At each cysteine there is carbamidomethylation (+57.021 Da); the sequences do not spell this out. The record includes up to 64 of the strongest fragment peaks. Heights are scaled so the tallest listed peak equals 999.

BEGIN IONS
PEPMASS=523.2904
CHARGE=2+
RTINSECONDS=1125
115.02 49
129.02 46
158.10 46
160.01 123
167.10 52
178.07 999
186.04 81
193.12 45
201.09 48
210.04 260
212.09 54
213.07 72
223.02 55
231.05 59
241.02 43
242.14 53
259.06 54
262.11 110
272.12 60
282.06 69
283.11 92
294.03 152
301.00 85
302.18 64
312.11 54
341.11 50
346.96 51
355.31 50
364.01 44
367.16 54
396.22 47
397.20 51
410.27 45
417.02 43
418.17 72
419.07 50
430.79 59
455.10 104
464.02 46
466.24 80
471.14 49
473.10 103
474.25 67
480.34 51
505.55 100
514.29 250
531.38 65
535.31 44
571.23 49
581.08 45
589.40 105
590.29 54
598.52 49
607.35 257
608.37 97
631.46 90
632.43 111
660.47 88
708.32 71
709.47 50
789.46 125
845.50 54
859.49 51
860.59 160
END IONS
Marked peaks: 158.10 (a2), 167.10 (y1-H2O), 186.04 (b2), 282.06 (y2), 418.17 (y3), 531.38 (y4), 660.47 (y5), 789.46 (y6), 860.59 (y7)
Interpretation: NAAEELK(+8)PR(+10)
Chance of being right: 90%
Alternative assignments: -
Modified residues: a heavy SILAC label on K7 and a heavy SILAC label on R9
Formula: C31[13C]12H74N8[15N]6O15
Calculated monoisotopic mass: 1044.5683 Da
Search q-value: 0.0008
Protein match: mRNA export factor RAE1 (RAE1, P78406)
Position in protein: 357-365
Precursor neutral mass: 1044.566 Da

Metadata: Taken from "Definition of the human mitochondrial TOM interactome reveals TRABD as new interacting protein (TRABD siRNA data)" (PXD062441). Organism of origin: Homo sapiens. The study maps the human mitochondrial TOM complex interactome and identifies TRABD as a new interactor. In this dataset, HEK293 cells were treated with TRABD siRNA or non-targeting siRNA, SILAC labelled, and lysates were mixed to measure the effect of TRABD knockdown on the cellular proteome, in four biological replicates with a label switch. Cleavage enzyme: trypsin. Spectra were acquired by HCD fragmentation; the instrument was Orbitrap Ascend. Fragment m/z values are accurate only to about 0.5.